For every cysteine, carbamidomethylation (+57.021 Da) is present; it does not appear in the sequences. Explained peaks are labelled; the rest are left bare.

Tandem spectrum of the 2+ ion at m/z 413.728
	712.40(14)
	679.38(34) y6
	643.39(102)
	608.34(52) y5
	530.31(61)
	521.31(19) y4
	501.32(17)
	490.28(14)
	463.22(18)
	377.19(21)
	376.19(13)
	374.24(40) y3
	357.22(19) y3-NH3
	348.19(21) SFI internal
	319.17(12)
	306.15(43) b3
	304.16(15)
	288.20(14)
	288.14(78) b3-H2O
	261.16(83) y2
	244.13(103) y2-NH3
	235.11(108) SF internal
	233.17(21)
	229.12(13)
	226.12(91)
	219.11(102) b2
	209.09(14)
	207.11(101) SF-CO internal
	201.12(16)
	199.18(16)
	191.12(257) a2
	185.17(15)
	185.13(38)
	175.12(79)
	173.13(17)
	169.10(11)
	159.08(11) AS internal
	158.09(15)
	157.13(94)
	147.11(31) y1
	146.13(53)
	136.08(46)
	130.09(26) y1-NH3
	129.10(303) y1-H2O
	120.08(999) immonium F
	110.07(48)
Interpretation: FASFINK - very high, 99%
Monoisotopic mass: 825.4385 Da
Intensity explained: 73%
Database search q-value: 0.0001
From protein: Keratin, type II cuticular Hb2 (KRT82, Q9NSB4)
Position in protein: 131-137
Order taken from the database: none

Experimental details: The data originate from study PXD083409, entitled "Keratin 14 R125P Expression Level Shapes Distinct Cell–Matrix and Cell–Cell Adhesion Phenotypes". The material is from Homo sapiens. The sample: material: integrin adhesion complexes from keratinocytes; time: 72 h culture; extract: DTBP-crosslinked integrin adhesion complex isolation, in-gel trypsin digestion. Digestion was done with trypsin. Instrument for these spectra: Q Exactive HF.